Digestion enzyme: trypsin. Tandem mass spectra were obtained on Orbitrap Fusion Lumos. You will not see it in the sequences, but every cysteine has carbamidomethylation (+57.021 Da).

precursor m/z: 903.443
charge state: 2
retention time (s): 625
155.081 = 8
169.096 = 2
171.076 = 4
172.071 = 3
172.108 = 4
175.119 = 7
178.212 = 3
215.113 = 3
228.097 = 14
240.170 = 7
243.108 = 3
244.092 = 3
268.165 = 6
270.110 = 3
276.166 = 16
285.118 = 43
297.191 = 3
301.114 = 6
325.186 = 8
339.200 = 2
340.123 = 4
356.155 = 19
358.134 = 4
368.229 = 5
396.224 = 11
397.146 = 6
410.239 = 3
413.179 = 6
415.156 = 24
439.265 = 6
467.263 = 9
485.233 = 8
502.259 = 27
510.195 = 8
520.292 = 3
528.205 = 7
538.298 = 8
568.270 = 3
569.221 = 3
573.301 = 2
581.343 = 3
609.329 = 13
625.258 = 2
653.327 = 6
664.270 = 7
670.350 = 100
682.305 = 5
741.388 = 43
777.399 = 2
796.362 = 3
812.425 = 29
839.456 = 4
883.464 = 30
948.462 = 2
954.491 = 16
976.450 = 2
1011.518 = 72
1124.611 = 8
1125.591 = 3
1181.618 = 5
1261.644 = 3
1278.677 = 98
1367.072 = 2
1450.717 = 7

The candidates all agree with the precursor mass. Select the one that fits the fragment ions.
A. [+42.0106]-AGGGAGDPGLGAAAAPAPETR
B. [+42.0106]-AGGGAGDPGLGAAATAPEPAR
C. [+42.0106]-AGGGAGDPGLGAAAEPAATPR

It is A, [+42.0106]-AGGGAGDPGLGAAAAPAPETR.

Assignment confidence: 0.99
Peaks accounted for: 155.081 PG internal, 169.096 AP internal, 171.076 b2+, 172.071 GGG internal, 175.119 y1+, 228.097 b3+, 243.108 GGGA internal, 244.092 AGD internal, 268.165 PGL internal, 270.110 GDP internal, 276.166 y2+, 285.118 b4+, 301.114 GAGD internal, 325.186 PGLG internal, 356.155 b5+, 396.224 PGLGA internal, 413.179 b6+, 467.263 PGLGAA internal, 485.233 y4-NH3+, 502.259 y4+, 510.195 b7-H2O+, 528.205 b7+, 573.301 y5+, 625.258 b8+, 653.327 y6-NH3+, 664.270 b9-H2O+, 670.350 y6+, 741.388 y7+, 812.425 y8+, 883.464 y9+, 954.491 y10+, 976.450 b13-H2O+, 1011.518 y11+, 1124.611 y12+, 1181.618 y13+, 1261.644 y14-NH3+, 1278.677 y14+, 1450.717 y16+